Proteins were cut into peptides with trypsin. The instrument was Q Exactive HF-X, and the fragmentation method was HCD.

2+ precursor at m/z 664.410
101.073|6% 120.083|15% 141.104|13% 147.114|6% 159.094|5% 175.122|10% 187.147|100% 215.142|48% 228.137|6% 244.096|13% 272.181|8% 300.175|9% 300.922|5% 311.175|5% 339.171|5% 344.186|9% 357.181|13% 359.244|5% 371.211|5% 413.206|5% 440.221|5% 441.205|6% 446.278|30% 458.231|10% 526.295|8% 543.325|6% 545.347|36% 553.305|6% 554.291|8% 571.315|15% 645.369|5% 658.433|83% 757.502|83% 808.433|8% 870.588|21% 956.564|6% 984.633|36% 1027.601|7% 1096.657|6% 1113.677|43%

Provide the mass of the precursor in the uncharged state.
Evaluating 2 × (m/z − 1.00728) gives 1326.805 Da.

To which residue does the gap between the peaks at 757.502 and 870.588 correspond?
The residue matching the gap of 113.086 is leucine or isoleucine (L/I), residue mass 113.084.

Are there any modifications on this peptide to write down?
No modifications to list.

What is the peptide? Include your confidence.
TLENLVLVSLAR, almost certain, 99%

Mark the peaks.
175.122 (y1), 187.147 (a2), 215.142 (b2), 228.137 (internal NL), 244.096 (internal EN), 339.171 (internal LEN-H2O), 344.186 (b3), 357.181 (internal LEN), 359.244 (y3), 440.221 (b4-H2O), 441.205 (b4-NH3), 446.278 (y4), 458.231 (b4), 545.347 (y5), 553.305 (b5-H2O), 554.291 (b5-NH3), 571.315 (b5), 658.433 (y6), 757.502 (y7), 870.588 (y8), 984.633 (y9), 1096.657 (y10-NH3), 1113.677 (y10)

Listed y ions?
y1, y3, y4, y5, y6, y7, y8, y9 and y10.